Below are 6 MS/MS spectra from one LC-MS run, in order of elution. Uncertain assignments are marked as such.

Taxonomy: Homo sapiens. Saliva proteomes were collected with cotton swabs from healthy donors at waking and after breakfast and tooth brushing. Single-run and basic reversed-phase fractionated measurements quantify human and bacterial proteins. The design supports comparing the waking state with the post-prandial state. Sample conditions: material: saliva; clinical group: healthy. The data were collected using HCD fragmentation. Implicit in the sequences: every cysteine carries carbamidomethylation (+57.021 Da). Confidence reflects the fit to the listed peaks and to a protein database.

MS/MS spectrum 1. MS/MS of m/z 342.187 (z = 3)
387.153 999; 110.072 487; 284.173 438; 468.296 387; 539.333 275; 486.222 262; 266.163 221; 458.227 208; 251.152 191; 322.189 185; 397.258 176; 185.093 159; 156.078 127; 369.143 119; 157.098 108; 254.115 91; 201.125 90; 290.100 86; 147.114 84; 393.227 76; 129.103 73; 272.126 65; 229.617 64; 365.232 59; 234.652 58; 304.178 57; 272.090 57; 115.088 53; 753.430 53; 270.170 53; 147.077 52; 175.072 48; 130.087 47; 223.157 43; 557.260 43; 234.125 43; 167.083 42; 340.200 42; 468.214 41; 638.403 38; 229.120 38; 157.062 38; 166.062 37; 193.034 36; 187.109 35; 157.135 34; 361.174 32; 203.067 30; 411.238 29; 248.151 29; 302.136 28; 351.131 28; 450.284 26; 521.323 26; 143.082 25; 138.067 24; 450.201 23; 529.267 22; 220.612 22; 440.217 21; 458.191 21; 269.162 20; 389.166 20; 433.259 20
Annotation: 147.114 [y1]; 284.173 [y2]; 397.258 [y3]; 468.296 [y4]; 234.652 [y4++]; 539.333 [y5]; 270.170 [y5++]; 638.403 [y6]; 753.430 [y7]; 185.093 [b2]; 272.126 [b3]; 387.153 [b4]; 486.222 [b5]; 557.260 [b6]; 129.103 [y1-H2O]; 130.087 [y1-NH3]; 266.163 [y2-H2O]; 450.284 [y4-H2O]; 167.083 [b2-H2O]; 254.115 [b3-H2O]; 369.143 [b4-H2O]; 468.214 [b5-H2O]; 157.098 [a2]; 458.227 [a5]; 529.267 [a6]; 115.088 [internal AA-CO]; 143.082 [internal AA]; 147.077 [internal SS-CO]; 157.062 [internal SS-H2O]; 175.072 [internal SS]; 203.067 [internal SD]; 223.157 [internal LH-CO]; 251.152 [internal LH]; 272.090 [internal SSD-H2O]; 290.100 [internal SSD]; 302.136 [internal SDV]; 322.189 [internal ALH]; 393.227 [internal AALH]; 110.072 [imm(H)]
Likeliest peptide: PSSDVAALHK - firm, 99%
Source protein: Annexin A1 (ANXA1, P04083)

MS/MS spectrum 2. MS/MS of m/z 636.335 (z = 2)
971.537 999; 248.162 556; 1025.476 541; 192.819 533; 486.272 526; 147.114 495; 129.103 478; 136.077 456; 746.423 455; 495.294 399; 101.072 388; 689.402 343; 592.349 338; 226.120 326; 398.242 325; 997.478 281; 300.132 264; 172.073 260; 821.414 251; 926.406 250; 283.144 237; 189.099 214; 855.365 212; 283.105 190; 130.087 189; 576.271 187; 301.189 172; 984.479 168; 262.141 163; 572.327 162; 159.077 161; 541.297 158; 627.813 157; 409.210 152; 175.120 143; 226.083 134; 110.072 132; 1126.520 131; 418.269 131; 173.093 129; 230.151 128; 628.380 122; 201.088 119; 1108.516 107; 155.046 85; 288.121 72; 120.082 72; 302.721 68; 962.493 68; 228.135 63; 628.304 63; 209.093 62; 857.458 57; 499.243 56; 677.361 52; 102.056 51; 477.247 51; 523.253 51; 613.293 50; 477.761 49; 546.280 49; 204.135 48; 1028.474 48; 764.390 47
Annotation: 147.114 [y1]; 204.135 [y2]; 301.189 [y3]; 398.242 [y4]; 495.294 [y5]; 592.349 [y6]; 689.402 [y7]; 746.423 [y8]; 971.537 [y10]; 486.272 [y10++]; 172.073 [b2]; 129.103 [y1-H2O]; 130.087 [y1-NH3]; 857.458 [y9-NH3]; 477.761 [y10-NH3++]; 155.046 [b2-NH3]; 283.144 [b3-NH3]; 477.247 [b10-NH3++]; 101.072 [imm(Q)]
Likeliest peptide: GNKPQGPPPPPGK as its M+1 isotope - fair, 75%; else GN(+0.98)KPQGPPPPPGK - speculative, 15%
The extra dalton could be deamidation or an isotope peak.
Source protein: Basic salivary proline-rich protein 1 (PRB1, P04280)

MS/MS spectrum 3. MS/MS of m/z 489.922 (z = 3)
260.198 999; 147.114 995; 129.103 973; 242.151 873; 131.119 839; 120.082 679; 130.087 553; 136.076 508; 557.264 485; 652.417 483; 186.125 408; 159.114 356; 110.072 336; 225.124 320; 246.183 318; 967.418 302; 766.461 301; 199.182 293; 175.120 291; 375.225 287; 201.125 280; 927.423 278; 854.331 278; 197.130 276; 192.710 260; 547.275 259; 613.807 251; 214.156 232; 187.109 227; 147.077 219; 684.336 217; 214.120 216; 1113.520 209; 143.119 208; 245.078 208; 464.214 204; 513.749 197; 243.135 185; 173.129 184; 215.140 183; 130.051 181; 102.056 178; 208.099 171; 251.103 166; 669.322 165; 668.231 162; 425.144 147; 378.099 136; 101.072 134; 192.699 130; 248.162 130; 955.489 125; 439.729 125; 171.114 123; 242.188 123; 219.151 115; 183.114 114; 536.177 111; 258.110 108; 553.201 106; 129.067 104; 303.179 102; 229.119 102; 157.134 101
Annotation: 147.114 [y1]; 260.198 [y2]; 375.225 [y3]; 547.275 [y5]; 684.336 [y6]; 927.423 [y8]; 464.214 [y8++]; 513.749 [y9++]; 1113.520 [y10]; 557.264 [y10++]; 613.807 [y11++]; 242.151 [b2]; 129.103 [y1-H2O]; 130.087 [y1-NH3]; 242.188 [y2-H2O]; 669.322 [y12-NH3++]; 225.124 [b2-NH3]; 214.156 [a2]; 425.144 [internal HGDN(+0.98)]; 101.072 [imm(Q)]; 110.072 [imm(H)]
Likeliest peptide: LQISVDQHGDN(+0.98)LK - firm, 99%
Source protein: Keratin, type II cytoskeletal 4 (KRT4, P19013)

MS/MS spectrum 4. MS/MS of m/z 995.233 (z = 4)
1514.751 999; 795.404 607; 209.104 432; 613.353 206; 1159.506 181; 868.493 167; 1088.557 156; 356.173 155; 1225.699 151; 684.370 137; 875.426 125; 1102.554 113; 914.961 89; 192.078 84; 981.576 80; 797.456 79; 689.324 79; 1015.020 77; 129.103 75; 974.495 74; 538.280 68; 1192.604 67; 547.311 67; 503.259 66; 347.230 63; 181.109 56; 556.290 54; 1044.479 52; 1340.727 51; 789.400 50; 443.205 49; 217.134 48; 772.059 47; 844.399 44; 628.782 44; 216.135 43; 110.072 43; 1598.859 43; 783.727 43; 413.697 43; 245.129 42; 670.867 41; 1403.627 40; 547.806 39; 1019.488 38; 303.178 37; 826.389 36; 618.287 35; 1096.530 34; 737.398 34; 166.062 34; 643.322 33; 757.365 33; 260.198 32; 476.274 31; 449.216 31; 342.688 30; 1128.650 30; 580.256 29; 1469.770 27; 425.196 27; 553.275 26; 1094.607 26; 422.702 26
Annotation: 260.198 [y2]; 347.230 [y3]; 476.274 [y4]; 547.311 [y5]; 684.370 [y6]; 342.688 [y6++]; 797.456 [y7]; 868.493 [y8]; 981.576 [y9]; 1128.650 [y10]; 1225.699 [y11]; 613.353 [y11++]; 1340.727 [y12]; 670.867 [y12++]; 1469.770 [y13]; 914.961 [y17++]; 1015.020 [y19++]; 1088.557 [y20++]; 1192.604 [y22++]; 795.404 [y22+++]; 356.173 [internal AHF]; 443.205 [internal AHFS]; 110.072 [imm(H)]
Likeliest peptide: (+43.01)-NCTGIKIYVSDDGKAHFSISNSAEDPFIAIHAESKL - good, 90%

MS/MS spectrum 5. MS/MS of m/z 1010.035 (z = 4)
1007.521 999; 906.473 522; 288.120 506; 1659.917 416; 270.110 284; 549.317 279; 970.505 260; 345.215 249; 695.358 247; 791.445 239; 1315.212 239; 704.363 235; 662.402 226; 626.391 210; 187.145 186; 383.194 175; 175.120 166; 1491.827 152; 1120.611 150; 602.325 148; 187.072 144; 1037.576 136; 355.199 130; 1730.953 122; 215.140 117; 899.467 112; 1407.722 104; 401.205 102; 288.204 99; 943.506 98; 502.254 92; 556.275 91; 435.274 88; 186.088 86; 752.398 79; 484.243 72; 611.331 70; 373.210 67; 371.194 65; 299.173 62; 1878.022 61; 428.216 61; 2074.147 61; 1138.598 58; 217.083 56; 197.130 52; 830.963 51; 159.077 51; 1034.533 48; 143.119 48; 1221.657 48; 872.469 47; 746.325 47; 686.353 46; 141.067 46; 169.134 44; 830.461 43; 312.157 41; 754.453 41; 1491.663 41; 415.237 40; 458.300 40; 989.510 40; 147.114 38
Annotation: 147.114 [y1]; 345.215 [y3]; 458.300 [y4]; 626.391 [y6]; 754.453 [y7]; 1491.827 [y14]; 1659.917 [y16]; 830.461 [y16++]; 1730.953 [y17]; 1878.022 [y18]; 2074.147 [y20]; 1037.576 [y20++]; 1315.212 [y25++]; 270.110 [a3]; 299.173 [internal GQL]; 371.194 [internal LEQ]; 415.237 [internal PVFA]; 428.216 [internal EGQL]; 830.963 [y16++ iso1]
Likeliest peptide: (-17.03)-QEGQLKDLEQQKGQLEQPVFAPAPGQVQDIQPALPTK - good, 90%
Source protein: Involucrin (IVL, P07476)

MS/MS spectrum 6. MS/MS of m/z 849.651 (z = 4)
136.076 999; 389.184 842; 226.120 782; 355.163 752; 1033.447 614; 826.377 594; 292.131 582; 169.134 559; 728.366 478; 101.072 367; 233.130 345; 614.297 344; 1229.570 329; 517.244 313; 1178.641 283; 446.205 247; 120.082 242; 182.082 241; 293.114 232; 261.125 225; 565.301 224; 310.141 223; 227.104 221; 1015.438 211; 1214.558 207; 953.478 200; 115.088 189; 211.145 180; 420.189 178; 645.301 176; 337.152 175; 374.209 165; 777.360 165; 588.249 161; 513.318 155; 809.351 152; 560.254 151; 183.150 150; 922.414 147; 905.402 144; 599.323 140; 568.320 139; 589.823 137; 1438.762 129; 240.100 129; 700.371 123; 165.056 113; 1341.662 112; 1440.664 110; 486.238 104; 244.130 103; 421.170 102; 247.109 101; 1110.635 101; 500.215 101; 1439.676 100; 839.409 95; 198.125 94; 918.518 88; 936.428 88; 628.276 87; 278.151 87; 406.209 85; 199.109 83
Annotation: 182.082 [y1]; 310.141 [y2]; 826.377 [y6]; 1214.558 [y9]; 1439.676 [y11]; 588.249 [b5]; 1033.447 [b9]; 1229.570 [b11]; 292.131 [y2-H2O]; 293.114 [y2-NH3]; 420.189 [y3-H2O]; 421.170 [y3-NH3]; 809.351 [y6-NH3]; 1015.438 [b9-H2O]; 560.254 [a5]; 337.152 [internal PEQ-H2O]; 355.163 [internal PEQ]; 374.209 [internal PLY]; 389.184 [internal PYQ]; 446.205 [internal GPYQ]; 486.238 [internal PYQP]; 517.244 [internal QPYQ]; 565.301 [internal PEQPL]; 599.323 [internal PLYPQ]; 614.297 [internal PQPYQ]; 645.301 [internal PQYQQ]; 728.366 [internal PEQPLY]; 777.360 [internal PYQPQY]; 101.072 [imm(Q)]; 120.082 [imm(F)]; 136.076 [imm(Y)]
Likeliest peptide: FGYGYGPYQPVPEQPLYPQPYQPQYQQY - good, 90%
Source protein: Statherin (STATH, P02808)